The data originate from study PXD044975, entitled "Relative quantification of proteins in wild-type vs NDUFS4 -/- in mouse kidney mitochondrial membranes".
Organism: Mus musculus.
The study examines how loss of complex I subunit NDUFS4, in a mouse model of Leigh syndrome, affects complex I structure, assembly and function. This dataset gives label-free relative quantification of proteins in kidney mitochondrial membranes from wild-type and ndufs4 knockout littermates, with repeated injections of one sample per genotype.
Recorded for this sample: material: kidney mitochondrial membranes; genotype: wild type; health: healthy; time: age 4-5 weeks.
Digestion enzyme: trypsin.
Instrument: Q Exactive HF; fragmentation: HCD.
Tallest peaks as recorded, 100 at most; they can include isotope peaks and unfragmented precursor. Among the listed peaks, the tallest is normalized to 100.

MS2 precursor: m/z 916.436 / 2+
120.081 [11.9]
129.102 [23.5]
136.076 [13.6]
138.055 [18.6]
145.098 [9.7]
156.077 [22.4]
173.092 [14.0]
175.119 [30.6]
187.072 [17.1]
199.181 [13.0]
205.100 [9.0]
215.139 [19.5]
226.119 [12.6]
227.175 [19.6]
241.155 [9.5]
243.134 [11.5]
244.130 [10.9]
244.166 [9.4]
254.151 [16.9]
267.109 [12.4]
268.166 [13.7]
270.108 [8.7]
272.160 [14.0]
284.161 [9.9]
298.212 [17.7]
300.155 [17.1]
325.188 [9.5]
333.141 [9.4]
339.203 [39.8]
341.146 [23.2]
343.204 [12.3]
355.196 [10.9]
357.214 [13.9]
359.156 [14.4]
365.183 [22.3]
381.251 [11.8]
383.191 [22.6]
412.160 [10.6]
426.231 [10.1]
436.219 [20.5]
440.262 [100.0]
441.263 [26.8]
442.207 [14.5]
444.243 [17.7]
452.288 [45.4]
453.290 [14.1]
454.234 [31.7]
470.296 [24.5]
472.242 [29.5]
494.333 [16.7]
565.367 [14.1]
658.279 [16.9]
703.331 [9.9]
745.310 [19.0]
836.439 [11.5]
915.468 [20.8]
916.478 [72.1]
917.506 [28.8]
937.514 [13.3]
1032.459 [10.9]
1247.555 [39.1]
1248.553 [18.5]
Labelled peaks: 156.077 -> y1, 187.072 -> b2, 267.109 -> y2-NH3, 272.160 -> a3, 300.155 -> b3, 333.141 -> GTSS internal, 383.191 -> b4-H2O, 442.207 -> y4, 444.243 -> a5, 454.234 -> b5-H2O, 472.242 -> b5, 658.279 -> y6, 745.310 -> y7, 1032.459 -> y10, 1247.555 -> y13, 1248.553 -> y13 isotope
Call: EGITAIGGTSSISSEGTQH - 99%
Modifications: none | Backbone bonds with an ion: 9 of 18 | Protein match: Plastin-1 (Pls1, Q3V0K9) | Species: Mus musculus